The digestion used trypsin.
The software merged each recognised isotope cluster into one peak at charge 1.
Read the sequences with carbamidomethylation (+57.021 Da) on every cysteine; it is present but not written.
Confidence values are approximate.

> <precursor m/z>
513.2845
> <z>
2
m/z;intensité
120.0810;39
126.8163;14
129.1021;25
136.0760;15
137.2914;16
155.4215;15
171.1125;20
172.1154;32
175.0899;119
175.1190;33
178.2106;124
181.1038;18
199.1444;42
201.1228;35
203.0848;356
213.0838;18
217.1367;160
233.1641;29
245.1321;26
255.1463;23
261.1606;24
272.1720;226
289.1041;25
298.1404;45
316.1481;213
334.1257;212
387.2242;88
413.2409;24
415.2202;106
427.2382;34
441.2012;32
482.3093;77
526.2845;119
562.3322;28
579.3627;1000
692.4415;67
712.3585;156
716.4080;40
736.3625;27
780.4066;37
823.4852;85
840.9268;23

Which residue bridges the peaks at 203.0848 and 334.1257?
Here the gap is 131.0409, a match for methionine (M) with its residue mass of 131.0405.

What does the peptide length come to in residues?
9 residues long.

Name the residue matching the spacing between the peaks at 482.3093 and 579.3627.
Measured gap 97.0534 versus residue mass 97.0528: a match to proline (P).

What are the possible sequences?
MAMLPPPIR
How sure: very likely, 95%
Competing matches: none found

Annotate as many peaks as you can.
a2 = 175.0899; y1 = 175.1190; b2 = 203.0848; int ML-CO = 217.1367; int ML = 245.1321; b3 = 334.1257; y4 = 482.3093; y5-NH3 = 562.3322; y5 = 579.3627; y6 = 692.4415; y7 = 823.4852